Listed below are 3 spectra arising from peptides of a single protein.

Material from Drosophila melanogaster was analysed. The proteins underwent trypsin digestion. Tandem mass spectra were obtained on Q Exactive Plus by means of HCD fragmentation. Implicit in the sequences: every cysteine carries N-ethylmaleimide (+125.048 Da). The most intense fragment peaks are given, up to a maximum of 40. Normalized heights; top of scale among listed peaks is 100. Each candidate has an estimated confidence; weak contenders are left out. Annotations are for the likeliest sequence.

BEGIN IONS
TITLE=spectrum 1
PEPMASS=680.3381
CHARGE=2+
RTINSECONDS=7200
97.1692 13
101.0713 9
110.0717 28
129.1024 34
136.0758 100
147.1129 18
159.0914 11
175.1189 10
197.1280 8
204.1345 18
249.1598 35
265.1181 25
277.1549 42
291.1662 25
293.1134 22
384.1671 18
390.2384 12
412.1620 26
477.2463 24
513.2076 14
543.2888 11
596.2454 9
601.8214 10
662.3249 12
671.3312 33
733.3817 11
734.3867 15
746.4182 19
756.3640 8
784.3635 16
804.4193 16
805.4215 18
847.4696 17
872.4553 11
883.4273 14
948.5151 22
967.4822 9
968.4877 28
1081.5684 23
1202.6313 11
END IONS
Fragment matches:
ion	m/z
y1	147.1129
y2	204.1345
y3	291.1662
y4	477.2463
y7	746.4182
y8	847.4696
y9	948.5151
y10++	543.2888
b3	412.1620
b4	513.2076
b7	784.3635
b8	883.4273
y1-H2O	129.1024
b5-H2O	596.2454
a3	384.1671
a7	756.3640
prec-H2O++	671.3312
immonium Q	101.0713
immonium H	110.0717
immonium Y	136.0758
immonium W	159.0914
Peptide call: (pyro)-QYHTTGLVWSGK
Reliability: secure

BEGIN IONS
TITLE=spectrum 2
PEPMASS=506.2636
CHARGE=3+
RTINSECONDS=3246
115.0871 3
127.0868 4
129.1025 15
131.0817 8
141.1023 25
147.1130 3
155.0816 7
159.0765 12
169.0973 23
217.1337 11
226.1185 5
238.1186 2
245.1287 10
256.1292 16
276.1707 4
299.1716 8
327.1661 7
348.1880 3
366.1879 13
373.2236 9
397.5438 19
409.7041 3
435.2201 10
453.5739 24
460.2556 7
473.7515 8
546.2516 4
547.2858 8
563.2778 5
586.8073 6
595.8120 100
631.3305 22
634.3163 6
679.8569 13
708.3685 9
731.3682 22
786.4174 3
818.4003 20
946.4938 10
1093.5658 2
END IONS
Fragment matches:
ion	m/z
y1	147.1130
y4	348.1880
y5	435.2201
y6	563.2778
y7	634.3163
y8	731.3682
y8++	366.1879
y9	818.4003
y9++	409.7041
y10	946.4938
y10++	473.7515
y11	1093.5658
y11++	547.2858
y12++	595.8120
y13++	631.3305
y14++	679.8569
y14+++	453.5739
y15++	708.3685
b2	159.0765
b3	256.1292
b4	327.1661
b8	786.4174
y1-H2O	129.1025
y6-NH3	546.2516
y12-H2O++	586.8073
b3-H2O	238.1186
a2	131.0817
a4	299.1716
internal-GP-CO	127.0868
internal-PA-CO	141.1023
internal-GP	155.0816
internal-PA	169.0973
internal-PF-CO	217.1337
internal-GPA	226.1185
internal-PF	245.1287
internal-FK	276.1707
internal-PFK	373.2236
internal-PFKS	460.2556
Peptide call: TGPAPFKSPAQSGGSK
Reliability: secure

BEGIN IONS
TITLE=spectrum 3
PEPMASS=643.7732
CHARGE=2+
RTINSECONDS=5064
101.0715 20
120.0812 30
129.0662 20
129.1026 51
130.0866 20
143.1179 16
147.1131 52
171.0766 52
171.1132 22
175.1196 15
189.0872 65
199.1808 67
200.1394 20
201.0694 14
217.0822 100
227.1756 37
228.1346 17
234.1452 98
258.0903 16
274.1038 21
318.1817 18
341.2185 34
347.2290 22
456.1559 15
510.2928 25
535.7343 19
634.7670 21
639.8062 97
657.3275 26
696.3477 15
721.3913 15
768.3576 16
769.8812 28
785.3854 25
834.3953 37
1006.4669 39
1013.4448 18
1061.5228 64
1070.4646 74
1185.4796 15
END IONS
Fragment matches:
ion	m/z
y1	147.1131
y2	234.1452
y3	347.2290
y4	510.2928
y5	657.3275
y6	785.3854
y7	1013.4448
y8	1070.4646
y8++	535.7343
b2	217.0822
b3	274.1038
y1-H2O	129.1026
y1-NH3	130.0866
y6-CH4SO	721.3913
y6-NH3	768.3576
y8-CH4SO	1006.4669
a2	189.0872
prec-H2O++	634.7670
immonium Q	101.0715
Peptide call: TDGCQM(ox)YLSK
Reliability: secure

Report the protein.
Adenylyl cyclase-associated protein (capt, Q9VPX6).

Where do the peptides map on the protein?
QYHTTGLVWSGK (517-528), TGPAPFKSPAQSGGSK (600-615), TDGCQMYLSK (721-730).

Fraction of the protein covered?
38 of 783 amino acid residues (5%).